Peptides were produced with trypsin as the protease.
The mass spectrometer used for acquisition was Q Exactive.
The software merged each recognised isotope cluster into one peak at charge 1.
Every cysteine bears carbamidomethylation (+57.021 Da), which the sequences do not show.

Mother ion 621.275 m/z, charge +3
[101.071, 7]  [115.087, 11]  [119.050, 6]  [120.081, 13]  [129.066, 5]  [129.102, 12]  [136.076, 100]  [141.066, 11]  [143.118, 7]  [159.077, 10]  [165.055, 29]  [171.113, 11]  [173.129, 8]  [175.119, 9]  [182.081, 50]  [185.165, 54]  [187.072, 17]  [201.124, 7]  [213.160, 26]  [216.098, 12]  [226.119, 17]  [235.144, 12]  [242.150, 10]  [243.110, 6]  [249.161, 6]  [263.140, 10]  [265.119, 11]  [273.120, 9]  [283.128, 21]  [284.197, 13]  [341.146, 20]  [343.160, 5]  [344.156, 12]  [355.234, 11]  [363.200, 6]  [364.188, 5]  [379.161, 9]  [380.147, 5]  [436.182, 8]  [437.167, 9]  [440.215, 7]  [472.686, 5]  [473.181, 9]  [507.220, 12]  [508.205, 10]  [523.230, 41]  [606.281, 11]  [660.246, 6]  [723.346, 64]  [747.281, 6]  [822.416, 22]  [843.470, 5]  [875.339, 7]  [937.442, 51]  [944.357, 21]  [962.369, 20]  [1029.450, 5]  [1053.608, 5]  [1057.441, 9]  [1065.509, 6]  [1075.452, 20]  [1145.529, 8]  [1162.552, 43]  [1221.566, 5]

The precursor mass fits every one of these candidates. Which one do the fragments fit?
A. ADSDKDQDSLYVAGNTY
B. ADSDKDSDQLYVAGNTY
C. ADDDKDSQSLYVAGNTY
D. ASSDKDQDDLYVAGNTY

(C)

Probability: 99%
Fragment ions: 101.071 [immonium Q], 129.066 [int. AG], 136.076 [immonium Y], 143.118 [int. VA-CO], 159.077 [a(2)], 171.113 [int. VA], 173.129 [int. SL-CO], 182.081 [y(1)], 187.072 [b(2)], 201.124 [int. SL], 216.098 [int. SQ], 235.144 [int. YV-CO], 243.110 [int. AGN], 263.140 [int. YV], 265.119 [y(2)-H2O], 273.120 [int. GNT], 283.128 [y(2)], 344.156 [int. AGNT], 364.188 [int. SLY], 379.161 [y(3)-H2O], 380.147 [y(3)-NH3], 436.182 [y(4)-H2O], 437.167 [y(4)-NH3], 472.686 [b(9)-H2O++], 473.181 [b(9)-NH3++], 507.220 [y(5)-H2O], 508.205 [y(5)-NH3], 606.281 [y(6)-H2O], 660.246 [b(6)], 723.346 [y(13)++], 747.281 [b(7)], 875.339 [b(8)], 944.357 [b(9)-H2O], 962.369 [b(9)], 1057.441 [b(10)-H2O], 1075.452 [b(10)]